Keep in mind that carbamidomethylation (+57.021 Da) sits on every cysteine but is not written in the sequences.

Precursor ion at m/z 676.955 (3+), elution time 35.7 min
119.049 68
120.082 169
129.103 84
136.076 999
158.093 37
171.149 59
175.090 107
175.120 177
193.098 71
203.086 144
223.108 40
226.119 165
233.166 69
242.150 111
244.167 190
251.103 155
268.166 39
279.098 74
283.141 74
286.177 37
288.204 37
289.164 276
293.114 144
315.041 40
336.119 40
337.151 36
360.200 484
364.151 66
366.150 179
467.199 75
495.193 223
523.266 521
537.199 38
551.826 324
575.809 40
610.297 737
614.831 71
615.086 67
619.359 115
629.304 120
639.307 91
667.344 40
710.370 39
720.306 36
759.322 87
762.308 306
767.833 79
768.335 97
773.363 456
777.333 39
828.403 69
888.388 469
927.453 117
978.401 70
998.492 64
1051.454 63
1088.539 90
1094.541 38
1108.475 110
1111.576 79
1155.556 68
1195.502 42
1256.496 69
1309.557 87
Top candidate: MAYEPQGGSGYDYSYAGGR
Est. probability: 99%
Explained intensity: 70%
Bonds covered: 15 of 18
Protein's organism: Homo sapiens
Neutral mass: 2027.843 Da
What each peak is: 136.076 imm. Y, 610.297 y6, 523.266 y5, 360.200 y4, 888.388 y8, 773.363 y7, 289.164 y3, 495.193 b4, 366.150 b3, 175.120 y1, 226.119 int(PQ), 251.103 int(YS), 293.114 int(YE), 203.086 b2, 1108.475 y10, 175.090 a2, 768.335 y15^2 iso1, 1309.557 y13, 759.322 b7-H2O, 767.833 y15^2, 467.199 a4, 279.098 int(YD), 283.141 int(PQG), 978.401 b10, 1256.496 b12, 364.151 int(AYE), 1051.454 y9, 1195.502 y11, 223.108 int(YS-CO), 336.119 int(GYD), 777.333 b7, 158.093 y1-NH3, 720.306 b6

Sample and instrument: Sampled organism(s): Homo sapiens. The fragments were produced by HCD.